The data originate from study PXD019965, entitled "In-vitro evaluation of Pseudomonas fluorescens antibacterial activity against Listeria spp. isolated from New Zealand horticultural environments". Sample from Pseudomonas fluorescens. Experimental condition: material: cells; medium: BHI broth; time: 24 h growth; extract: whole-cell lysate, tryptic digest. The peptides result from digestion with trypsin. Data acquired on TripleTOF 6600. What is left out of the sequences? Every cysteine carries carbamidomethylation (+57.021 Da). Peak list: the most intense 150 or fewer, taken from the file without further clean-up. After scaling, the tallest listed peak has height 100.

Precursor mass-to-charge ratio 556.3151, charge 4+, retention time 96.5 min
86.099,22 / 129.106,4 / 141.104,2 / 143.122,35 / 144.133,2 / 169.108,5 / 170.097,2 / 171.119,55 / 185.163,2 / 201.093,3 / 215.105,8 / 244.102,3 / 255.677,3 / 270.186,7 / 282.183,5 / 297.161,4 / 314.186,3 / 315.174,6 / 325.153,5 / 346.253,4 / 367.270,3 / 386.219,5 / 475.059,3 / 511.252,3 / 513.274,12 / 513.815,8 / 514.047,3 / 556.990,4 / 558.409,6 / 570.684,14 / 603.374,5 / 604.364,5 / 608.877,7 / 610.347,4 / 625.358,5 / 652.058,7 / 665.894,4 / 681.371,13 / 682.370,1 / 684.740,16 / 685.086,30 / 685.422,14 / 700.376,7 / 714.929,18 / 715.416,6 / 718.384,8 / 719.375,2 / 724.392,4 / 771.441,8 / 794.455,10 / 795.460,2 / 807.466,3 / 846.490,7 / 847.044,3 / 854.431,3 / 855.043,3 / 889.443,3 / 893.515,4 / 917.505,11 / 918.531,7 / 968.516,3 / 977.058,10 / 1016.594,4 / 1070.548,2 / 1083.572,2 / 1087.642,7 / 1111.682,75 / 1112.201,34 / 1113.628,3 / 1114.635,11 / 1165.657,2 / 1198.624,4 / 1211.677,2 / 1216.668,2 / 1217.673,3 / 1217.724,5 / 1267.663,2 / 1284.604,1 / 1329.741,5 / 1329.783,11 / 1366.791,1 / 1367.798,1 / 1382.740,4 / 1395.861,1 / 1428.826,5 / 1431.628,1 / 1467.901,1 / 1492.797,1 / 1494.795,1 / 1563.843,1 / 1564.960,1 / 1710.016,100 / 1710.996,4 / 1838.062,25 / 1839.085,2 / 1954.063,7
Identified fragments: y(3) 346.253; y(7) 718.384; y(9) 917.505; y(10) 1016.594; y(11) 1087.642; y(12) 1216.668; y(13) 1329.741; y(14) 1428.826; y(14)^2+ 714.929; y(17) 1710.016; y(19) 1838.062; y(20)^2+ 977.058; b(3) 270.186; b(6) 513.274; b(8) 681.371; b(9) 794.455; b(10) 893.515; y(7)-H2O 700.376; y(17)-H2O^2+ 846.490; y(20)-NH3^2+ 968.516; a(2) 143.122; imm. L/I 86.099; b(8) M+1 682.370; b(9) M+1 795.460
Suggested sequence: AVVDGAPALVLEAVAKDAADKAK - 90%
Error: -0.2 ppm
Organism: Pseudomonas fluorescens
Observed mass: 2221.231 Da
Residues the ladder does not order: A1-V3, G5-A6, P7-A8, A15-K16, D17-D20, K21-K23